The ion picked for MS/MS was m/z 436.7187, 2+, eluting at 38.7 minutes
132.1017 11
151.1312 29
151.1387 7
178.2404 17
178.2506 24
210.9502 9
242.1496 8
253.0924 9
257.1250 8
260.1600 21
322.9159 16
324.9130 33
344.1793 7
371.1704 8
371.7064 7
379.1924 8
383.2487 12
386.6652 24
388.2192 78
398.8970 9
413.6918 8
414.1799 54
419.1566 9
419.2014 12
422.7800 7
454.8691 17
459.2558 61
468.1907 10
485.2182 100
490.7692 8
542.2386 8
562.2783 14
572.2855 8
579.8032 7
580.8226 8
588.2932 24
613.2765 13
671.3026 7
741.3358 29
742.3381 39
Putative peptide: GPQMAGAQL - 99%
Mods: none
Calculated mass: 871.4222 Da
Explained intensity: 51%
Backbone bonds with an ion: 5 of 8
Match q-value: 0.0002
From protein: Protein transport protein Sec24D (SEC24D, O94855)
Location: 228-236
Protein's organism: Homo sapiens
Observed mass: 871.423 Da
Peak annotations:
| m/z | ion |
|---|---|
| 132.1017 | y1 |
| 260.1600 | y2 |
| 388.2192 | y4 |
| 459.2558 | y5 |
| 414.1799 | b4 |
| 485.2182 | b5 |
| 542.2386 | b6 |
| 613.2765 | b7 |
| 741.3358 | b8 |
| 242.1496 | y2-H2O |
| 468.1907 | b5-NH3 |
| 257.1250 | int. GAQ |

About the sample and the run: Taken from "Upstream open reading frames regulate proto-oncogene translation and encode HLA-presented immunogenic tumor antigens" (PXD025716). The biological source of the sample is Homo sapiens. Recorded for this sample: material: CD34-enriched hematopoietic progenitor cells from mobilized blood; clinical group: benign (no hematological malignancy); extract: HLA class I peptides (W6/32 immunoaffinity); method: nano-LC-MS/MS, Orbitrap Fusion Lumos, CID, positive. The peptides under study were measured in the absence of a protease digestion step. Tandem mass spectra were obtained by CID.